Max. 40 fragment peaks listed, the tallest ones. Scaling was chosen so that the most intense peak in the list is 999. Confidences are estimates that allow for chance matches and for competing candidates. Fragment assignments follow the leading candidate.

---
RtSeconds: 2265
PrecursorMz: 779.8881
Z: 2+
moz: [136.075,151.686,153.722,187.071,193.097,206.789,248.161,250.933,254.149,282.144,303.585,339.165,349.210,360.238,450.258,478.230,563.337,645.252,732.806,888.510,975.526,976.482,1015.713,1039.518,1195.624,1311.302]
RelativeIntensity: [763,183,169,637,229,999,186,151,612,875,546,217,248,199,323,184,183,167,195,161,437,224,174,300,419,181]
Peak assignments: 136.075 (imm Y); 187.071 (b2); 248.161 (y2); 282.144 (b3-18); 339.165 (b4-18); 349.210 (y3); 450.258 (y4); 563.337 (y5); 1039.518 (y9); 1195.624 (y11-64)
Likeliest peptide: EGIGYSLEM(ox)LTTTK
Conf.: 0.90
Mods: oxidation on M9 | Error: +1.3 ppm | Share of listed intensity explained: 46% | Cleavages seen: 6 of 13 | Protein match: NADP-dependent glyceraldehyde-3-phosphate dehydrogenase (PFDSM3638_03760, A0A5C0XP32) | Protein positions: 478-491

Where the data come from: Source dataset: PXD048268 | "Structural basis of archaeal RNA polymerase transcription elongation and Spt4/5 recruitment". The material is from Pyrococcus furiosus. Experimental condition: material: His-tag affinity eluate from cell lysate; genotype: His-tagged rpoD (RNA polymerase subunit D); treatment: pulldown bait: His-tagged RNA polymerase; time: 12 hours growth; medium: half-strength SME with yeast extract, peptone, pyruvate; setting: 95 °C, anaerobic. The peptides come from proteins digested with trypsin. The measurements were made on Q Exactive HF.